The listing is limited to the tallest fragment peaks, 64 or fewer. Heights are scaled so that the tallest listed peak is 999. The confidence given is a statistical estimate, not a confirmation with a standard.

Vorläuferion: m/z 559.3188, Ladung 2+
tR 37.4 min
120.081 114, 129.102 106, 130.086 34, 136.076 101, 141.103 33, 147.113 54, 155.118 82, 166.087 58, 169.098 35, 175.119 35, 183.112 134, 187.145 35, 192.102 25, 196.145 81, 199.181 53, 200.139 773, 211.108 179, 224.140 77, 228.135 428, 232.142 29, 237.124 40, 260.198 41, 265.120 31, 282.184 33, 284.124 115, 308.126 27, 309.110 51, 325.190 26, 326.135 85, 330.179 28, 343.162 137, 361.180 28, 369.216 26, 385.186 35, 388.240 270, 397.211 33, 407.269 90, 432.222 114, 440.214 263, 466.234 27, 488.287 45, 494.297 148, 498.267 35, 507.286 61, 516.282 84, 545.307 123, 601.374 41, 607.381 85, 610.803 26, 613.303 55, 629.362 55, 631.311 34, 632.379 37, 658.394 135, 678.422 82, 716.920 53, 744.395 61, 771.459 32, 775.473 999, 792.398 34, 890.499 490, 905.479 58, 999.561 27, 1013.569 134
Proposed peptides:
- NLDPALSFLK: 99%
Modified residues: none; Theoretical neutral mass: 1116.6179 Da; Mass error: +4.6 ppm; From protein: TonB-dependent receptor plug (Celly_0747, F0RBW3); Residues: 658-667; Taxon: Cellulophaga lytica; Order not fixed by the main ion series: N1-L2
Matched peaks: imm F at 120.081, y(1)-18 at 129.102, y(1)-17 at 130.086, int(PA-28) at 141.103, y(1) at 147.113, int(PA) at 169.098, a(2) at 200.139, b(2)-17 at 211.108, b(2) at 228.135, y(2) at 260.198, int(PAL) at 282.184, int(DPA) at 284.124, b(3)-17 at 326.135, b(3) at 343.162, int(PALS) at 369.216, y(7)^2 at 388.240, int(LDPA) at 397.211, y(3) at 407.269, b(4) at 440.214, y(4) at 494.297, int(PALSF) at 516.282, y(5) at 607.381, y(6) at 678.422, y(7) at 775.473, y(8) at 890.499

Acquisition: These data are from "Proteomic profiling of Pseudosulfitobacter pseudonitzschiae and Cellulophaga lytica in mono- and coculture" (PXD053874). Species listed for the study: Cellulophaga lytica and Pseudosulfitobacter pseudonitzschiae. Experimental condition: material: cells from agar colonies; medium: RMAR agar (1.2% agar). Proteins were cut into peptides with trypsin. For these measurements the instrument was Orbitrap Exploris 480 and fragmentation was done by HCD.